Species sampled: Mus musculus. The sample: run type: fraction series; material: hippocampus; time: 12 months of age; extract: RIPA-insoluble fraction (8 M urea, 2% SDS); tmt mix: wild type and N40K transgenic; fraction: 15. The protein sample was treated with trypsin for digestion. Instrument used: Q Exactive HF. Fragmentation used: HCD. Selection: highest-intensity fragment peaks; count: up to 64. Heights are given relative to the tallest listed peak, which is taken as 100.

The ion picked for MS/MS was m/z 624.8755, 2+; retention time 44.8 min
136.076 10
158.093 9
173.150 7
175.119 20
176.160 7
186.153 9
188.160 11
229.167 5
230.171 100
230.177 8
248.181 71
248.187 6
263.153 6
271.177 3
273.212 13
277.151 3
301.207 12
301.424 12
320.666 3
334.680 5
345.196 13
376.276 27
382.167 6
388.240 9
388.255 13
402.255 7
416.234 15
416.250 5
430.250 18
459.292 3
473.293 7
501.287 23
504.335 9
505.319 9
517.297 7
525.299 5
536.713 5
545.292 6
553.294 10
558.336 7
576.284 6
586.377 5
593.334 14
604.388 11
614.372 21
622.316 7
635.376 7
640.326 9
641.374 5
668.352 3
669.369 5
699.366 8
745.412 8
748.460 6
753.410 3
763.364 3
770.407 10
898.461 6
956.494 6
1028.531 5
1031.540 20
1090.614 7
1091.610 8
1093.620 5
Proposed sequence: (+229.16)-AEALMQK(+229.16) [99%]
Matched intensity: 37%; Bonds covered: 6 of 6; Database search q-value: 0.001; Protein: Cholesin (Chlsn, Q9CXL3); Location: 162-168; Precursor neutral mass: 1247.736 Da; Stretches of unproven order: none
Ion assignments: 230.171 [cleaved tag], 273.212 [a1], 301.207 [b1], 376.276 [y1], 402.255 [a2], 430.250 [b2], 473.293 [a3], 501.287 [b3], 504.335 [y2], 586.377 [a4], 614.372 [b4], 635.376 [y3], 745.412 [b5], 748.460 [y4]